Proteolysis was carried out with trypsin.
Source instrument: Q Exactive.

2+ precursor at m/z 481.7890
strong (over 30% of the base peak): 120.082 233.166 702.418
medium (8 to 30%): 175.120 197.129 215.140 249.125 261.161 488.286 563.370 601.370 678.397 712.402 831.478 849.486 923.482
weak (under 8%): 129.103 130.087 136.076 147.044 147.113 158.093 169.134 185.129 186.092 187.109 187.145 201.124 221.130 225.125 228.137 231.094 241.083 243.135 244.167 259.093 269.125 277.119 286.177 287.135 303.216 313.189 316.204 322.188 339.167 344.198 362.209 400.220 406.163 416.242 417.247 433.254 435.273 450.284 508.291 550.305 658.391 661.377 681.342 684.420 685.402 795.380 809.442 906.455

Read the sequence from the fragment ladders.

The precursor ion at m/z 481.7890 carries charge 2+, so its neutral mass is 961.563 Da.

y ladder, read from the C-terminal end, beginning with water plus a proton (19.018):
y1 175.120: +156.102 = R
y3 417.247: +242.127 = a gap that could be E + L/I, or K + N
y4 488.286: +71.039 = A
y5 601.370: +113.084 = L/I
y6 702.418: +101.048 = T
y7 849.486: +147.068 = F
Beyond the last y ion, up to the whole peptide (MH+): 113.08 = L/I

The b series is read from the N-terminus and starts from a proton (1.007):
b2 261.161: +260.154 = a gap that could be F + L/I
b3 362.209: +101.048 = T

Combined: LFTLA{242.127}R. These steps give only the mass of each gap. L is written for L/I.

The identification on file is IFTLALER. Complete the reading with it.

The gap of 242.127 is LE, calculated 242.127.
Its calculated mass is 961.560 Da, and the precursor gives 961.563.

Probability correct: 99%
Assignments: {"F immonium": 120.08, "y6": 702.42, "a2": 233.17, "y4": 488.29, "y7": 849.49, "y5": 601.37, "y1": 175.12, "internal FT": 249.13, "b2": 261.16, "internal TL": 215.14, "internal TL-H2O": 197.13, "y7-H2O": 831.48, "y3": 417.25, "b3-H2O": 344.20, "internal TL-CO": 187.15, "y7-H2O(2+)": 416.24, "internal TLA": 286.18, "internal LE": 243.14, "b3": 362.21, "internal LE-H2O": 225.13, "y2-NH3": 287.14, "y3-NH3": 400.22, "y1-NH3": 158.09, "internal LA": 185.13, "internal FT-CO": 221.13}